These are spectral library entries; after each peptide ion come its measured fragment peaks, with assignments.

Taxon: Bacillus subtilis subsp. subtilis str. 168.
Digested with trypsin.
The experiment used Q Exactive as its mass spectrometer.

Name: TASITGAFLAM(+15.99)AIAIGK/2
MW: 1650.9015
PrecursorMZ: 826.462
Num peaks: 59
102.0557 10
104.0537 6 imm. M
104.2066 7
110.0720 9
112.5479 7
115.0870 6
120.0812 32 imm. F
129.1025 29 y1-H2O
130.0869 15 y1-NH3
136.0761 34
145.0973 19 a2
147.1126 19 y1
173.0927 37 b2
173.1288 26
175.1197 6
186.1253 6 y2-H2O
197.1285 13
199.1446 7
199.1807 21
201.1237 17
204.1346 51 y2
211.1447 6
211.6807 17
215.1016 6
215.1393 64
227.1747 6
228.1350 6
229.1163 7
233.0971 6
242.1144 55 b3-H2O
243.1348 100
260.1237 48 b3
297.1595 7
302.1737 6 internal-SIT
317.2213 12 y3
338.2074 7
345.2146 8
355.1989 13 b4-H2O
356.2180 26
388.2569 18 y4
501.3386 17 y5
521.2585 26
586.3046 21
620.3292 14
790.4455 8 y8
903.5456 13 y9
909.9422 7
964.4756 15
986.6267 8
1006.5619 8
1050.5870 13 y10
1094.5303 7
1114.6523 14
1178.6705 12 y12
1181.5374 36
1215.7021 7 y13-CH4SO
1279.6848 17 y13
1295.6168 22
1428.9912 7
Certainty: strong